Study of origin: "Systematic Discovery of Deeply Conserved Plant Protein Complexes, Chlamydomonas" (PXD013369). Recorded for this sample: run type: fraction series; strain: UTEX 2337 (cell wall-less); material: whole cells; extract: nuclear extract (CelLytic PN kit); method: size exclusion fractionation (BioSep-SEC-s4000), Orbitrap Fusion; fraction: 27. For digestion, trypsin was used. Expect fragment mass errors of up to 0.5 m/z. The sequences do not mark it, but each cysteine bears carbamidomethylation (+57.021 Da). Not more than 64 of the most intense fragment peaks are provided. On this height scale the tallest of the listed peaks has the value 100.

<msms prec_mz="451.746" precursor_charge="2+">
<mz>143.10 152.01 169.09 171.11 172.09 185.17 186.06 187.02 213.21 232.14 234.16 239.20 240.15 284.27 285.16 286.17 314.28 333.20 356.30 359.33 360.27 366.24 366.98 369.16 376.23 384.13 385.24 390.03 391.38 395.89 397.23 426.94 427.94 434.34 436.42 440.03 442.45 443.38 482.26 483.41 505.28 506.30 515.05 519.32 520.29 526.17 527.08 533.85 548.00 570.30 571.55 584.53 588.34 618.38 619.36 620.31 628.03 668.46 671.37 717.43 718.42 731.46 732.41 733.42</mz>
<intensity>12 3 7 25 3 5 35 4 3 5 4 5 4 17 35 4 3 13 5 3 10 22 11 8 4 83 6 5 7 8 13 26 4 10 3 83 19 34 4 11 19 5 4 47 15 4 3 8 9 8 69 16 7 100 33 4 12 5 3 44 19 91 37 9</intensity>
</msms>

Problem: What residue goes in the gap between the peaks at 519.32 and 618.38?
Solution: With a residue mass of 99.07, valine (V) matches the gap of 99.06.

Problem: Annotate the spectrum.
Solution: 169.09 is b2-NH3; 186.06 is b2; 232.14 is y2; 285.16 is b3; 333.20 is y3; 359.33 is y6++; 366.24 is b4-H2O; 384.13 is b4; 385.24 is b4 M+1; 519.32 is y4; 520.29 is y4 M+1; 570.30 is b5; 618.38 is y5; 619.36 is y5 M+1; 671.37 is b6; 717.43 is y6; 718.42 is y6 M+1

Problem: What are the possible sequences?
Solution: GQVVWTGR
Certainty: very strong, 99%